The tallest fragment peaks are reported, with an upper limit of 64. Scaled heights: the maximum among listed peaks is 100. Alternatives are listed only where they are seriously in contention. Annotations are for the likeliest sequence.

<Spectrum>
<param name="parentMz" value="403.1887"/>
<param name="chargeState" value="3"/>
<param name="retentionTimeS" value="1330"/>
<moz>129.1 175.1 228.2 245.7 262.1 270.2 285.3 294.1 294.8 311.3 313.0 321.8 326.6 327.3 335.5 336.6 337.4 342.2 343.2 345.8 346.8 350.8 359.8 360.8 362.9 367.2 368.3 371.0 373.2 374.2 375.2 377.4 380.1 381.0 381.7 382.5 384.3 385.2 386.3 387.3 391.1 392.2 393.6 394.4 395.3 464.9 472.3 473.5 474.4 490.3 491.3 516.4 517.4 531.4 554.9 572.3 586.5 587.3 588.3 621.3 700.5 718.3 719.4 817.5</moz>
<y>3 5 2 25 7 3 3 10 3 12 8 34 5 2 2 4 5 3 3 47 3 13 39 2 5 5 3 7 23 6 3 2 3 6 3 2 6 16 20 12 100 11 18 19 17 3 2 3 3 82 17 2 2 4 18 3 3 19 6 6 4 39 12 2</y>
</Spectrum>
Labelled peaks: 262.1 y2 +DK, 391.1 y3 +E, 490.3 y4 +V, 245.7 y4++, 621.3 y5 +M, 311.3 y5++, 554.9 y9++, 228.2 b2 +VK, 587.3 b5 +EDD, 294.1 b5++, 718.3 b6 +M, 359.8 b6++, 817.5 b7 +V, 129.1 y1-H2O, 373.2 y3-H2O, 350.8 b6-H2O++, 392.2 y3 isotope, 491.3 y4 isotope, 588.3 b5 isotope, 719.4 b6 isotope
Possible peptides:
1) VKEDDMVEDK (0.99)
Elemental formula: C49H82N12O21S | Cleavages seen: 6 of 9 | Measured neutral mass: 1206.544 Da | Order not shown by the fragments: E3-D5, D9-K10

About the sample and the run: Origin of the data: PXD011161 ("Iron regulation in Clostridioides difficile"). Derived from Clostridioides difficile 050-P50-2011. Experimental condition: material: cells (cytoplasmic proteome); genotype: wild type; treatment: high iron; dose: 15 µM iron; time: exponential growth phase; medium: Clostridium difficile minimal medium (CDMM). Enzymatic digestion was performed using trypsin. Acquisition: CID on LTQ Orbitrap Elite. Fragment masses are of low resolution, good to about 0.5 m/z.